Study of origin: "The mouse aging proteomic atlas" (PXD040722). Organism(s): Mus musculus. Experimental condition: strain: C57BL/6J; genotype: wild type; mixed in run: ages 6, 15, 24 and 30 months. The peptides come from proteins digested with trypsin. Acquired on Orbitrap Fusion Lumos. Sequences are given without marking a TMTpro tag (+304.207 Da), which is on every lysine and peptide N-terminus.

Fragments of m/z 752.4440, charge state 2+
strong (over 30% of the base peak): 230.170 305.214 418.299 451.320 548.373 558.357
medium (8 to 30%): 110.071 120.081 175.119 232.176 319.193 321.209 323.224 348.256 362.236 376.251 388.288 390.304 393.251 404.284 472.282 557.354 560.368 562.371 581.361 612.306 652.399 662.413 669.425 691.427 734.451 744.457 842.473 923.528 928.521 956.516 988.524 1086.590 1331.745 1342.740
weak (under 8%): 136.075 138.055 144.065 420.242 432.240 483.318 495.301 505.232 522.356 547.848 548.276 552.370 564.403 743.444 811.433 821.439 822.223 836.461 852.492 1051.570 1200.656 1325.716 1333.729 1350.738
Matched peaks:
mz,ion
136.075,immonium Y
305.214,intact tag
390.304,a1
418.299,b1
451.320,y1
548.373,y2
581.361,b2
652.399,b3
662.413,y3
743.444,precursor-H2O²⁺
842.473,b4
852.492,y4
923.528,y5
928.521,a5
956.516,b5
1086.590,y6
Putative peptide: LYAW(kyn)NPK - 90%
PTMs: oxidation to kynurenine on W4
Chemical formula: C59[13C]14H112N12[15N]4O17
Theoretical neutral mass: 1502.8742 Da
Error: -0.5 ppm
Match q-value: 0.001
Protein: Cytoplasmic aconitate hydratase (Aco1, P28271)
Residues: 633-639
Precursor neutral mass: 1502.873 Da